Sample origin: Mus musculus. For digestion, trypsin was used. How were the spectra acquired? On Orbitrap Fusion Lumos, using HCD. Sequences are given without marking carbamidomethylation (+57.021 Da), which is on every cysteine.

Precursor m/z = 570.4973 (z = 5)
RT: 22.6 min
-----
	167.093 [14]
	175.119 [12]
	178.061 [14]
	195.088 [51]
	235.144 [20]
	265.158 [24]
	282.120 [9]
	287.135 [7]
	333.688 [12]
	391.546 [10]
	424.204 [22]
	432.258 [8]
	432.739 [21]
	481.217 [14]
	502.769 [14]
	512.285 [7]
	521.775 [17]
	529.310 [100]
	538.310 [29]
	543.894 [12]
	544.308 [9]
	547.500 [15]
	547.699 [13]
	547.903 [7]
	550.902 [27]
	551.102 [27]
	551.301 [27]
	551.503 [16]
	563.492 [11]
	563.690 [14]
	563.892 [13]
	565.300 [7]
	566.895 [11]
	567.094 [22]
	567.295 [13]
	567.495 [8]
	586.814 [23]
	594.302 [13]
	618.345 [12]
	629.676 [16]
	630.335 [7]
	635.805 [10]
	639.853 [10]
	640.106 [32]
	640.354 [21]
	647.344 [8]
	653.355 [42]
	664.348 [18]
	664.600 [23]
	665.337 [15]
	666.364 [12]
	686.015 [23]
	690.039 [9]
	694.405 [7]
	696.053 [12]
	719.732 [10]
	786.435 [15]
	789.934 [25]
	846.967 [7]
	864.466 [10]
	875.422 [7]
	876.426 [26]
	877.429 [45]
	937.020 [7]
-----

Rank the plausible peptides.
GHSAQIAKPIRPGQHPAAS[Phospho]PTHPGTVR
Assignment confidence: firm

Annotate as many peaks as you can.
167.093 (a2+); 175.119 (y1+); 195.088 (b2+); 265.158 (y5++); 282.120 (b3+); 287.135 (int SAQ); 333.688 (y6++); 424.204 (y12+++); 432.258 (y4+); 432.739 (y8++); 481.217 (b5+); 502.769 (y10-H3PO4++); 512.285 (y5-NH3+); 529.310 (y5+); 550.902 (p-H3PO4^5); 551.102 (p-H3PO4^5 isotope); 551.301 (p-H3PO4^5 2nd isotope); 551.503 (p-H3PO4^5 3rd isotope); 566.895 (p-H2O^5); 567.094 (p-NH3^5); 567.295 (p-NH3^5 isotope); 567.495 (p-NH3^5 2nd isotope); 586.814 (y12-H3PO4++); 594.302 (b6+); 635.805 (y12++); 665.337 (b7+); 666.364 (y6+); 686.015 (y19+++); 789.934 (b15++); 864.466 (y8+)

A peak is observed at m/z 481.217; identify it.
That peak, m/z 481.217, is b5+: the first 5 residues (GHSAQ), charge 1+.

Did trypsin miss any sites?
It has none.

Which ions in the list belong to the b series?
b2, b3, b5, b6, b7 and b15.

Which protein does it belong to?
Kinesin-1 heavy chain (Kif5b, Q61768), residues 915 to 941.